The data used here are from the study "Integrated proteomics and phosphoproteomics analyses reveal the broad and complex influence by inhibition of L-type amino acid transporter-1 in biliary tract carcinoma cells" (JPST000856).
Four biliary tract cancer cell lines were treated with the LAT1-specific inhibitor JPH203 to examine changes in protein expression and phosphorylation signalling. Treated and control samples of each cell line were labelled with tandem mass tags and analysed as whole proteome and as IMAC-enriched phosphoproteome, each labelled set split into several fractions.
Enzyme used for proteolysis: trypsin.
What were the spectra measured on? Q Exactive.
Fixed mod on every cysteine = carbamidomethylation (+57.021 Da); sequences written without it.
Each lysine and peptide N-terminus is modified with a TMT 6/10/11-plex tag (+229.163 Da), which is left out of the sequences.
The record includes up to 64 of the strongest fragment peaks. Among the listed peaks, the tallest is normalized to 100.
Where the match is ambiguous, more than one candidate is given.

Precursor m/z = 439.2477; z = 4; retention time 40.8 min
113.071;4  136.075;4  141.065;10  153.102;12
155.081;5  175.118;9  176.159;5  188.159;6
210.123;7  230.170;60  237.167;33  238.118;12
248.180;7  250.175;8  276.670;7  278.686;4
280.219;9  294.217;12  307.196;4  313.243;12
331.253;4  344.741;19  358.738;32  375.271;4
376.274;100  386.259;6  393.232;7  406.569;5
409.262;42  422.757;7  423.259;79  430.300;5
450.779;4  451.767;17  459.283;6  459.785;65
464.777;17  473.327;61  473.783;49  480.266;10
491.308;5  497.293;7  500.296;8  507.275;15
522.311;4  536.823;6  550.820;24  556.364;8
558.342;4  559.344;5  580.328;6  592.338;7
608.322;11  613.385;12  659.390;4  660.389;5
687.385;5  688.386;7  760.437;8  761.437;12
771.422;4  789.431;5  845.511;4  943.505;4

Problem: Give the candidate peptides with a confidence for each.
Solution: KEETPGT[Phospho]PK, probability 99%

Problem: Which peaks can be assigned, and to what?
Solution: 376.274 y1, 473.327 y2, 237.167 y2^2, 294.217 b1^2, 358.738 b2^2, 845.511 b3, 423.259 b3^2, 473.783 b4^2, 522.311 b5^2, 550.820 b6^2, 556.364 y3-H3PO4, 278.686 y3-H3PO4^2, 613.385 y4-H3PO4, 307.196 y4-H3PO4^2, 464.777 b4-H2O^2, 592.338 b7-H3PO4^2, 155.081 PG internal, 230.170 intact tag

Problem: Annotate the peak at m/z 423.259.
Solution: The ion b3^2 accounts for m/z 423.259: the first 3 residues (KEE), charge 2+.

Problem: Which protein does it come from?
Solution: Translocation protein SEC62 (SEC62, Q99442), residues 152 to 160.